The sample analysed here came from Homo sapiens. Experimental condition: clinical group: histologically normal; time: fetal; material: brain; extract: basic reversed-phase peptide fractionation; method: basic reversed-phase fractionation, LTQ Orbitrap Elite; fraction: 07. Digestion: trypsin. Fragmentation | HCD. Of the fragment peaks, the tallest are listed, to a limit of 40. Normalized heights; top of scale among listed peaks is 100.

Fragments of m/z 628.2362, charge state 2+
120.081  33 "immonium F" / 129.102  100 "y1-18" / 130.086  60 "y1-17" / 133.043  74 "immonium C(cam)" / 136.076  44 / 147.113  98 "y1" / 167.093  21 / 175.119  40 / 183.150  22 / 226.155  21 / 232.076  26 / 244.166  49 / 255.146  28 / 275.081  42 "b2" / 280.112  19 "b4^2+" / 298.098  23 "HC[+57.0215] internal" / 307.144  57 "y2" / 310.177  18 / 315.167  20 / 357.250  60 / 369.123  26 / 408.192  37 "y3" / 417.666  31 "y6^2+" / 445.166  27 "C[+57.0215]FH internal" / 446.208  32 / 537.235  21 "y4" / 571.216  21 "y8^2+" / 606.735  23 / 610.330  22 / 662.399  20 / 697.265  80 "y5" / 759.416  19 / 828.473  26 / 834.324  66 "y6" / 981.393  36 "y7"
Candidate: [+43.0058]-AC[+57.0215]FHC[+57.0215]ETC[+57.0215]K (99%)
Modified residues: carbamylation on the N-terminus, carbamidomethylation on C2, carbamidomethylation on C5 and carbamidomethylation on C8; Chemical formula: C49H74N16O17S3; Theoretical neutral mass: 1254.4580 Da; Bonds covered: 8 of 8; Neutral mass: 1254.458 Da; Stretches of unproven order: none